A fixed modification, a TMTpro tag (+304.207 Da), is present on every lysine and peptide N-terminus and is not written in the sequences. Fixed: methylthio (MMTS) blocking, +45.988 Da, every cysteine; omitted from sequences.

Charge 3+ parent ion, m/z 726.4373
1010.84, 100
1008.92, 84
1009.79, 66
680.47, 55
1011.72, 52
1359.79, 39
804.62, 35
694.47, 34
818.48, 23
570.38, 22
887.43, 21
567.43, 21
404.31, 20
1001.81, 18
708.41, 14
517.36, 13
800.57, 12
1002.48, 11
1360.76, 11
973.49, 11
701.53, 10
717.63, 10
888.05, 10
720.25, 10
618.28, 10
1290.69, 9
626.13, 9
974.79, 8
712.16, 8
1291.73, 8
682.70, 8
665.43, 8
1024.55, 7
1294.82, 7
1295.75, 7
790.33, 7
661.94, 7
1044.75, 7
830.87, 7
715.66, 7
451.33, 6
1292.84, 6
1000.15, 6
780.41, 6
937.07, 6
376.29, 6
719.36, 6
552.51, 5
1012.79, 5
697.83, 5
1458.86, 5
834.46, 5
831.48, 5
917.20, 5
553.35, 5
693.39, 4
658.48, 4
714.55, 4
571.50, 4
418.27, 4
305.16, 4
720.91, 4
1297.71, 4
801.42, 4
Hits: {"VLTTVPEMKPQGLR": "very strong"}
Calculated mass: 2176.2899 Da; Share of listed intensity explained: 37%
Ions assigned:
1010.84, 100 <?>
1008.92, 84 <?>
1009.79, 66 <?>
680.47, 55 <y9++>
1011.72, 52 <?>
1359.79, 39 <y9>
804.62, 35 <b9++>
694.47, 34 <?>
818.48, 23 <b5>
570.38, 22 <y5>
887.43, 21 <y13++>
567.43, 21 <y7++>
404.31, 20 <b1>
1001.81, 18 <?>
708.41, 14 <?>
517.36, 13 <b2>
800.57, 12 <b5-H2O>
1002.48, 11 <y6 or b13++>
1360.76, 11 <y9 isotope>
973.49, 11 <?>
701.53, 10 <b4-H2O>
717.63, 10 <?>
888.05, 10 <?>
720.25, 10 <?>
618.28, 10 <b3>
1290.69, 9 <?>
626.13, 9 <?>
974.79, 8 <?>
712.16, 8 <?>
1291.73, 8 <?>
682.70, 8 <?>
665.43, 8 <?>
1024.55, 7 <?>
1294.82, 7 <?>
1295.75, 7 <?>
790.33, 7 <?>
661.94, 7 <?>
1044.75, 7 <b7>
830.87, 7 <y12++>
715.66, 7 <?>
451.33, 6 <?>
1292.84, 6 <?>
1000.15, 6 <?>
780.41, 6 <y11++>
937.07, 6 <?>
376.29, 6 <a1>
719.36, 6 <b4>
552.51, 5 <?>
1012.79, 5 <?>
697.83, 5 <?>
1458.86, 5 <y10>
834.46, 5 <?>
831.48, 5 <?>
917.20, 5 <b11++>
553.35, 5 <?>
693.39, 4 <?>
658.48, 4 <?>
714.55, 4 <?>
571.50, 4 <y5 isotope>
418.27, 4 <?>
305.16, 4 <?>
720.91, 4 <?>
1297.71, 4 <?>
801.42, 4 <b5-H2O isotope>

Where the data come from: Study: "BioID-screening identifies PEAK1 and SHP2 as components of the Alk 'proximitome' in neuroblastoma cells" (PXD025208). The sample material stems from Homo sapiens. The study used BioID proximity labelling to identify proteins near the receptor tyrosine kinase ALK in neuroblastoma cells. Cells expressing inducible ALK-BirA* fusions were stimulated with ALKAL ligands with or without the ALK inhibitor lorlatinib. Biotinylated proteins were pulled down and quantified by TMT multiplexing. Sample details: strain: neuroblastoma cell line expressing inducible ALK-BirA*; material: cells; extract: streptavidin pull-down of biotinylated proteins. Proteins were proteolysed with trypsin. Spectra were recorded on Orbitrap Fusion Lumos using CID fragmentation. Expect fragment mass errors of up to 0.5 m/z.